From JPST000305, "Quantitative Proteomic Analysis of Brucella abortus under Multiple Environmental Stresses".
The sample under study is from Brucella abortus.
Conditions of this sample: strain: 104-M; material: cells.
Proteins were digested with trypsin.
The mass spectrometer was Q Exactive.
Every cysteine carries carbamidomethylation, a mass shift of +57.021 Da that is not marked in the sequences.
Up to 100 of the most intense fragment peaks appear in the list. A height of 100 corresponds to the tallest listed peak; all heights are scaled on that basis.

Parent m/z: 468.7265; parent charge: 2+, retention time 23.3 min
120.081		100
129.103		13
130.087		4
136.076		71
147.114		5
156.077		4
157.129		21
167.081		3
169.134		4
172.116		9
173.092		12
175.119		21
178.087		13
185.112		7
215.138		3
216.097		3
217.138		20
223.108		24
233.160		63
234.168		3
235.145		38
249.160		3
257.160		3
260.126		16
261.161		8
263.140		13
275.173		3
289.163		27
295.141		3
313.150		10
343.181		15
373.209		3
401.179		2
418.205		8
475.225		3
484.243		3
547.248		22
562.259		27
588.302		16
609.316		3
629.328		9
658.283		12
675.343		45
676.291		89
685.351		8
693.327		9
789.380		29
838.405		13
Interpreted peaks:
175.119,y1
418.205,y3
547.248,y4
676.291,y5
789.380,y6
261.161,b2
401.179,y3-17
658.283,y5-18
120.081,Imm-F
Candidates:
* FLEENER (high)
Modified residues: none
Chemical formula: C40H61N11O15
Monoisotopic mass: 935.4349 Da
Explained intensity: 34%
Bond coverage: 5 of 6
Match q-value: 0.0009
Protein: Anthranilate synthase (trpE, Q57BU9)
Protein's organism: Brucella abortus
Order not shown by the fragments: N5-E6
Probably mixed in: VYLSADNR, charge 2, m/z 469.24; its peaks: b2 263.140, y2 289.163, y4 475.225, y5 562.259, y6 675.343, y7 838.405